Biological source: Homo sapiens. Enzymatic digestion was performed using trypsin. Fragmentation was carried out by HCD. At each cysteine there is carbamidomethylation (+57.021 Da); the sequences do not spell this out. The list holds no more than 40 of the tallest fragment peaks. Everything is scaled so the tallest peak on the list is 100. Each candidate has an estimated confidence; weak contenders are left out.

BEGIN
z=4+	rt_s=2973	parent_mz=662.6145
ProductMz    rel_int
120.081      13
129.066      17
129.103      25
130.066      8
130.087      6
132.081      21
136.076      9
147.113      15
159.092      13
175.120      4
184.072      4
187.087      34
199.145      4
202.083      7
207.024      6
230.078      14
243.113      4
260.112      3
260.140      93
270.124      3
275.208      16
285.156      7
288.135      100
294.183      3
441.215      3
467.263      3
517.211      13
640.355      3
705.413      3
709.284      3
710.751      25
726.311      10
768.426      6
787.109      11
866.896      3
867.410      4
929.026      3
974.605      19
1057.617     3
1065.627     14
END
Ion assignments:
- 147.113: y1
- 275.208: y2
- 974.605: y8
- 1065.627: y18(2+)
- 710.751: y18(3+)
- 787.109: y20(3+)
- 288.135: b2
- 517.211: b4
- 129.103: y1-18
- 130.087: y1-17
- 270.124: b2-18
- 260.140: a2
- 199.145: int. VV
- 202.083: int. ND-28
- 230.078: int. ND
- 120.081: imm F
- 159.092: imm W
Likeliest peptide: TWNDPSVQQDIKFLPFKVVEKK selected as M+1 (0.60)